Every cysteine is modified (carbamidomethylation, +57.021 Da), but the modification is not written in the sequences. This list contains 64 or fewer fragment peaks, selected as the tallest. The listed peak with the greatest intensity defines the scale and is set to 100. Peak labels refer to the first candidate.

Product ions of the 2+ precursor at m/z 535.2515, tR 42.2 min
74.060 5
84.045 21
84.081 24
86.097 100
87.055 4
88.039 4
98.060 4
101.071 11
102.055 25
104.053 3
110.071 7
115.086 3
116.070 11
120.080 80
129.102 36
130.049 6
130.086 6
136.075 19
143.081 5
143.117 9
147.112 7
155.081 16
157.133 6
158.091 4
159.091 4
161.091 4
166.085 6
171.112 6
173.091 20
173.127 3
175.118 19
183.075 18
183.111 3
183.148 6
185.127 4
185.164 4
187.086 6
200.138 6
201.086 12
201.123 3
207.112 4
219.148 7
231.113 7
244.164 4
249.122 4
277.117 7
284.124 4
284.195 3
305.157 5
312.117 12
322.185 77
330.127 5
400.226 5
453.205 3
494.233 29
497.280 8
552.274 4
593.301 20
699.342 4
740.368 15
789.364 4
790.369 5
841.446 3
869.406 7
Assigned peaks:
175.12	y1 +R
322.19	y2 +F
494.23	y4 +GD
593.30	y5 +V
740.37	y6 +F
869.41	y7 +E
201.09	b2 +EA
330.13	b3 +E
158.09	y1-NH3
305.16	y2-NH3
183.08	b2-H2O
312.12	b3-H2O
102.06	a1
173.09	a2
249.12	internal EF-CO
277.12	internal EF
84.05	immonium E-H2O
88.04	immonium D
120.08	immonium F
Match: EAEFVGDFR
ID confidence: confident
PTMs: none
Elemental formula: C48H68N12O16
Monoisotopic mass: 1068.4876 Da
Precursor mass error: +0.8 ppm
Matched intensity: 49%
Cleavages seen: 6 of 8
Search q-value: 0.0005
Measured neutral mass: 1068.488 Da
Peptide ends: one end was not made by the enzyme
Stretches of unproven order: E1-A2, G6-D7

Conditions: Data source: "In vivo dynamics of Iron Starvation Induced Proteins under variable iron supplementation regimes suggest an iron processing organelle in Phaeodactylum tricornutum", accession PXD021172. The analysed material came from Phaeodactylum tricornutum. Digest: trypsin. Acquisition instrument: Q Exactive Plus.